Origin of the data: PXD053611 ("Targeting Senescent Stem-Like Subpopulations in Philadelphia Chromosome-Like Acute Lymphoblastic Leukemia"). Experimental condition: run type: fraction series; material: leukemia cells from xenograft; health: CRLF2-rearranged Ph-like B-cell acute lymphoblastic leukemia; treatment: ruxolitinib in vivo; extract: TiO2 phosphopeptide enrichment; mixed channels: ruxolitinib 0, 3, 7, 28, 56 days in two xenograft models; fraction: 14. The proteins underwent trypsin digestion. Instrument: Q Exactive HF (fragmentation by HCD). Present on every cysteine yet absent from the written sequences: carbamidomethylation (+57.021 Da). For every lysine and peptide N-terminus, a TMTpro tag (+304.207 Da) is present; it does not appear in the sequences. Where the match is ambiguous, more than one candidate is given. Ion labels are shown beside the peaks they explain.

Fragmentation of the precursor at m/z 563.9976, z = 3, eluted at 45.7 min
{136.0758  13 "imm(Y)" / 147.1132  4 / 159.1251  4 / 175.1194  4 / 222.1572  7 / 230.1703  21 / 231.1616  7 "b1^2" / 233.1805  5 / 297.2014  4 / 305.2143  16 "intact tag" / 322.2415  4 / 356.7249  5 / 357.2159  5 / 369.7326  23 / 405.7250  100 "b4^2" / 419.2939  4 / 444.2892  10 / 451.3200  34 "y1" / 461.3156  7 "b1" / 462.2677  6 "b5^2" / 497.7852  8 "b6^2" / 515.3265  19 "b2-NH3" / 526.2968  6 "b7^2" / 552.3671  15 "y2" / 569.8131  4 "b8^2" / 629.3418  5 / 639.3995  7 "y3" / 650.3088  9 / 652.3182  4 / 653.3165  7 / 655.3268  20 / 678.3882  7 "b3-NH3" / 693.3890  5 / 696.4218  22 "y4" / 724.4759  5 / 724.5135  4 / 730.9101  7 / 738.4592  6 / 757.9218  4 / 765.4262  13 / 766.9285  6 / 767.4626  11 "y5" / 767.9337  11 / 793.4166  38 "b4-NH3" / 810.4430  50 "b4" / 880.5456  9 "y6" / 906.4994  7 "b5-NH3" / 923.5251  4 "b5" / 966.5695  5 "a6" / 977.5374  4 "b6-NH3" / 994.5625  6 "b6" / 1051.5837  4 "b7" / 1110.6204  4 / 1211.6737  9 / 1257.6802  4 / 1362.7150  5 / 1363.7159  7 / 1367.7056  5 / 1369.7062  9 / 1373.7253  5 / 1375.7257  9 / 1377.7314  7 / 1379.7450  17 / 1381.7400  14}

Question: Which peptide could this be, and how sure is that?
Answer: RAYDIAGSTK, probability 0.99

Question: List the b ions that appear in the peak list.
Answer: b1, b4, b5, b6, b7 and b8.

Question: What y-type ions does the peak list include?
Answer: y1, y2, y3, y4, y5 and y6.